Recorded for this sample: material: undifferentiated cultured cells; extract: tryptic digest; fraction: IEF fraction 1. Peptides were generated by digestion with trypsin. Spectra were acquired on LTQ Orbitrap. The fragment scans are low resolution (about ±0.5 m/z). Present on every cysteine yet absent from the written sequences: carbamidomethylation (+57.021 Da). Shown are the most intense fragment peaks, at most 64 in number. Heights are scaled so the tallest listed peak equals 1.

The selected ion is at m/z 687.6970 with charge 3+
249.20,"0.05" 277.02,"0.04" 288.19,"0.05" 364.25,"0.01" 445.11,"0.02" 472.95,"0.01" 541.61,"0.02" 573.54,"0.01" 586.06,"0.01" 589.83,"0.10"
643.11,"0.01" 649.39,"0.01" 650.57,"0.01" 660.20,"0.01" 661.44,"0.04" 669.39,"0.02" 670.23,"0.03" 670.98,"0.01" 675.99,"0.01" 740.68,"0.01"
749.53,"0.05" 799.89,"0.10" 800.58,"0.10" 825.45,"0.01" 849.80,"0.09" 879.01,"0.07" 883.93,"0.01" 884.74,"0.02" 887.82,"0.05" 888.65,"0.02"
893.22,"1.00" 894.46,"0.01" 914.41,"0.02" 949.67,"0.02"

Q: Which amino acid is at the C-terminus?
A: Arginine (R).

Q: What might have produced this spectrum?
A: YLSVTDPDLIKDGAGLDIR [99%]

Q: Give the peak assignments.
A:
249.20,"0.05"[a2] 277.02,"0.04"[b2] 288.19,"0.05"[y2] 364.25,"0.01"[unknown] 445.11,"0.02"[unknown] 472.95,"0.01"[unknown] 541.61,"0.02"[unknown] 573.54,"0.01"[unknown] 586.06,"0.01"[unknown] 589.83,"0.10"[y17-H2O+++]
643.11,"0.01"[unknown] 649.39,"0.01"[unknown] 650.57,"0.01"[unknown] 660.20,"0.01"[unknown] 661.44,"0.04"[b6-H2O] 669.39,"0.02"[unknown] 670.23,"0.03"[unknown] 670.98,"0.01"[unknown] 675.99,"0.01"[unknown] 740.68,"0.01"[unknown]
749.53,"0.05"[y14++] 799.89,"0.10"[y15++] 800.58,"0.10"[unknown] 825.45,"0.01"[unknown] 849.80,"0.09"[y16++] 879.01,"0.07"[unknown] 883.93,"0.01"[unknown] 884.74,"0.02"[unknown] 887.82,"0.05"[b17++] 888.65,"0.02"[unknown]
893.22,"1.00"[y17++] 894.46,"0.01"[unknown] 914.41,"0.02"[unknown] 949.67,"0.02"[y18++]